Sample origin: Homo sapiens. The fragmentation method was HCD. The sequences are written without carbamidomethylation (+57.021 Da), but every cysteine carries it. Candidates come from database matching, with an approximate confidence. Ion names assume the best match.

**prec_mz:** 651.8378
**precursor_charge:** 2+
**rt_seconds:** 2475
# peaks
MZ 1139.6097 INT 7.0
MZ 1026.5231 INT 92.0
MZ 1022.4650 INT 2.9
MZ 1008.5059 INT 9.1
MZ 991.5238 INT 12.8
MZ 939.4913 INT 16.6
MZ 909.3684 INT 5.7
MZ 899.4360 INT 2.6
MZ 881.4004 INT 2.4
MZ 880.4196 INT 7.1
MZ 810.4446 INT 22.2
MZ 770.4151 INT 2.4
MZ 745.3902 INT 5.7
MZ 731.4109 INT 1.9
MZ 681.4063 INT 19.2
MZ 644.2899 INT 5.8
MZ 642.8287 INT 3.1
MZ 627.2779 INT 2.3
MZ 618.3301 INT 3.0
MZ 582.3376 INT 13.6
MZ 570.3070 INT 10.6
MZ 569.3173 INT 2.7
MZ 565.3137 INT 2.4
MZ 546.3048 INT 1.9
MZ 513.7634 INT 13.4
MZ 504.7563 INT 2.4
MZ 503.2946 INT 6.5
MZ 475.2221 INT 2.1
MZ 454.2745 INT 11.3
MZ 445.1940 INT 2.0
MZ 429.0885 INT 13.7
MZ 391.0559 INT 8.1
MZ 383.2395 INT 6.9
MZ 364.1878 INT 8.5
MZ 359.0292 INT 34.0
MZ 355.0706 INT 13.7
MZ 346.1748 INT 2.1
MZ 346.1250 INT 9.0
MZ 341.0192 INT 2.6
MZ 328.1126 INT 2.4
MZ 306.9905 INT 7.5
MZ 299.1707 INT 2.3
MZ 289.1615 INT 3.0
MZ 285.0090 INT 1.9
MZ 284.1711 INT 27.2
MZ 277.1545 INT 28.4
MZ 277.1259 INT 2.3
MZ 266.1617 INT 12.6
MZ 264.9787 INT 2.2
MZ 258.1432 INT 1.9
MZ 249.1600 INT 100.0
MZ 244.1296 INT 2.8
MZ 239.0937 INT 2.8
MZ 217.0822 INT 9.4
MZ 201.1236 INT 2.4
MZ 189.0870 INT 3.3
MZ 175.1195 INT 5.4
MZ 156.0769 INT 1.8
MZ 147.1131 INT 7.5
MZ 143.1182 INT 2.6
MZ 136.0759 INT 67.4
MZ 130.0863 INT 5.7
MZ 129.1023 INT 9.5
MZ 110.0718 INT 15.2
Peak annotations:
- y1, 147.1131
- y2, 284.1711
- y3, 383.2395
- y4, 454.2745
- y5, 582.3376
- y6, 681.4063
- y7, 810.4446
- y8, 939.4913
- y9, 1026.5231
- y9++, 513.7634
- y10, 1139.6097
- y10++, 570.3070
- b2, 277.1545
- b3, 364.1878
- y1-H2O, 129.1023
- y1-NH3, 130.0863
- y2-H2O, 266.1617
- y5-NH3, 565.3137
- y9-H2O, 1008.5059
- y9-H2O++, 504.7563
- b3-H2O, 346.1748
- b4-H2O, 475.2221
- a2, 249.1600
- precursor-H2O++, 642.8287
- SE-CO internal, 189.0870
- LS internal, 201.1236
- SE internal, 217.0822
- VQA internal, 299.1707
- SEE-H2O internal, 328.1126
- SEE internal, 346.1250
- SEEV internal, 445.1940
- immonium H, 110.0718
- immonium Y, 136.0759
Matches:
1) YLSEEVQAVHK (0.99)
Modifications: none; Calculated monoisotopic mass: 1301.6616 Da; Share of listed intensity explained: 76%; Source protein: Ubiquitin carboxyl-terminal hydrolase 39 (USP39, Q53GS9); Precursor neutral mass: 1301.661 Da; Residues the ladder does not order: none